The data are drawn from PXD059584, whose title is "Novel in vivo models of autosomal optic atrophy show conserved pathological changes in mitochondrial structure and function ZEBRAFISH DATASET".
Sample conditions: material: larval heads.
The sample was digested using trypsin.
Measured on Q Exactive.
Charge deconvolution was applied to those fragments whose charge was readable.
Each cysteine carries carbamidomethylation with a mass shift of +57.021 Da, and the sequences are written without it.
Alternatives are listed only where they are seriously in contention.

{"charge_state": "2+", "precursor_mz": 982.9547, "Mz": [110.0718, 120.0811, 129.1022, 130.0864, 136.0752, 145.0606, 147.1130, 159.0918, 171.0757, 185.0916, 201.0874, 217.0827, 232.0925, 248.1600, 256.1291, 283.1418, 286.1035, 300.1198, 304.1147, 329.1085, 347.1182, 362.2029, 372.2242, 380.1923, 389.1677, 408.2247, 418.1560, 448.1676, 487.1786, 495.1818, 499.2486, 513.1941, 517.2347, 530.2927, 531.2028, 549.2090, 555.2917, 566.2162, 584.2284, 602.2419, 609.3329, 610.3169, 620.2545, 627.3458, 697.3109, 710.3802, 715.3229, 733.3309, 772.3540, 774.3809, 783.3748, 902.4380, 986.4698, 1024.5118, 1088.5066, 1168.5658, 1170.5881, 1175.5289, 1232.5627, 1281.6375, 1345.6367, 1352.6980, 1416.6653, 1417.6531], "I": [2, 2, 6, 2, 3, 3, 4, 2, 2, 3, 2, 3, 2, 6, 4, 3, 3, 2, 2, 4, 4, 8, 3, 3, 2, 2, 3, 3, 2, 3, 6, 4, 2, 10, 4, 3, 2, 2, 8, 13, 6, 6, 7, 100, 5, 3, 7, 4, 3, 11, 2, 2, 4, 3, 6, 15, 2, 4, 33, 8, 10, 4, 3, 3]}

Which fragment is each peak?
{"y1 +K": 147.1130, "y2 +T": 248.1600, "y3 +N": 362.2029, "y5 +PA": 530.2927, "y6 +P": 627.3458, "y7 +M(+15.99)": 774.3809, "y8 +Q": 902.4380, "y9 +W": 1088.5066, "y11 +GS": 1232.5627, "y12 +L": 1345.6367, "b2 +SG": 145.0606, "b3 +S": 232.0925, "b4 +D": 347.1182, "b5 +T": 448.1676, "b6 +T": 549.2090, "b7 +A": 620.2545, "b8 +L": 733.3309, "y1-H2O": 129.1022, "y1-NH3": 130.0864, "y6-H2O": 609.3329, "y6-NH3": 610.3169, "y7-CH4SO": 710.3802, "y11-CH4SO": 1168.5658, "y13-CH4SO": 1352.6980, "b4-H2O": 329.1085, "b6-H2O": 531.2028, "b7-H2O": 602.2419, "b8-H2O": 715.3229, "b9-H2O": 772.3540, "int. DT": 217.0827, "int. PAN": 283.1418, "int. SDT-H2O": 286.1035, "int. SDT": 304.1147, "int. PPAN": 380.1923, "int. DTTA": 389.1677, "imm. W": 159.0918}

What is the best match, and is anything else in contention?
SGSDTTALGSWQM(+15.99)PPANTK
Estimated confidence: 0.99
Other contenders: -

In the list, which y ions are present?
y1, y2, y3, y5, y6, y7, y8, y9, y11 and y12.

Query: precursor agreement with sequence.
Compared with the calculated m/z (982.9546), the error amounts to +0.1 ppm.

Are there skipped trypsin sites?
None present.

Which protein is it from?
Si:dkey-251i10.2 (si:dkey-251i10.2, A2CEY7), residues 81 to 99.